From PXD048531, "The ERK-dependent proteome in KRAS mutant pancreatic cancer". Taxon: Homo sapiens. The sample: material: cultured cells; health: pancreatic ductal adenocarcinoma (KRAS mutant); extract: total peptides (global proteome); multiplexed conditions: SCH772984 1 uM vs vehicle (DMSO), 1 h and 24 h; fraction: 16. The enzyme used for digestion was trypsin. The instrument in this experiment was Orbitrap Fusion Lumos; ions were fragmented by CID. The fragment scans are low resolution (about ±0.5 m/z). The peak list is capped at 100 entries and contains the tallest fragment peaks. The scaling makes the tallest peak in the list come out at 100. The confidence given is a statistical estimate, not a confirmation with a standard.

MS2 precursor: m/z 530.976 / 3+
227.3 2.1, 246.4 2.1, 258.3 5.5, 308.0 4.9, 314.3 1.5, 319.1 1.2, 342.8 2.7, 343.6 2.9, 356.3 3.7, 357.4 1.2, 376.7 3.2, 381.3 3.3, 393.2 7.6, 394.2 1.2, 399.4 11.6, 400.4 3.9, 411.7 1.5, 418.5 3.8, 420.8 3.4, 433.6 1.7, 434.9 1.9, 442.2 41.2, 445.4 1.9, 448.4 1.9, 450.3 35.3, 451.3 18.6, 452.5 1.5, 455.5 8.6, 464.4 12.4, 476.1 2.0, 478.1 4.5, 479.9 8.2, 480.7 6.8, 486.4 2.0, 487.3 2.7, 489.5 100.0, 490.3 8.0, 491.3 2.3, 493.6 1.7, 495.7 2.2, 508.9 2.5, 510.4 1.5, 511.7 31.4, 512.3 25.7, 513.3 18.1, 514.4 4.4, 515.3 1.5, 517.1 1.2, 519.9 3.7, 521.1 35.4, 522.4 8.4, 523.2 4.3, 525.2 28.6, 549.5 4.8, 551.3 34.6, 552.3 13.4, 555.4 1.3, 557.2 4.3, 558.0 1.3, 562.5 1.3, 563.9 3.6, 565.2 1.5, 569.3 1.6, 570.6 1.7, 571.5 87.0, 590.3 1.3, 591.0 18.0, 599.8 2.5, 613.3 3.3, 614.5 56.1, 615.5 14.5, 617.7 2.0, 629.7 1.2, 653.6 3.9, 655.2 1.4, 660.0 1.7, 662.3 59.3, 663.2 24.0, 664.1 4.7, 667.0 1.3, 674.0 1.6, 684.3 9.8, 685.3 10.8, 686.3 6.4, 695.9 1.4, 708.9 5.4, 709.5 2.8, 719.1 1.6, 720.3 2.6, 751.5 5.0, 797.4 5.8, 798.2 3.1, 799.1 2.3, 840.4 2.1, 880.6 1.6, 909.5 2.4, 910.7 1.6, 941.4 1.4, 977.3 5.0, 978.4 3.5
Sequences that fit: {"[+304.2071]-LPVPESITGFAR": "high"}
Monoisotopic mass: 1589.9102 Da | Cleavages seen: 6 of 11 | Protein: CDGSH iron-sulfur domain-containing protein 2 (CISD2, Q8N5K1) | Location: 21-32 | Taxon: Homo sapiens | Neutral mass: 1589.906 Da
Peak identities:
y3	393.2
y4	450.3
y5	551.3
y7	751.5
y9(2+)	489.5
b3	614.5
b5	840.4
b6(2+)	464.4
b7(2+)	521.1
b8(2+)	571.5
b6-H2O(2+)	455.5
b7-H2O(2+)	511.7
b9-H2O(2+)	591.0
a2	487.3
precursor-H2O(3+)	525.2
y3 isotope	394.2
y5 isotope	552.3
b3 isotope	615.5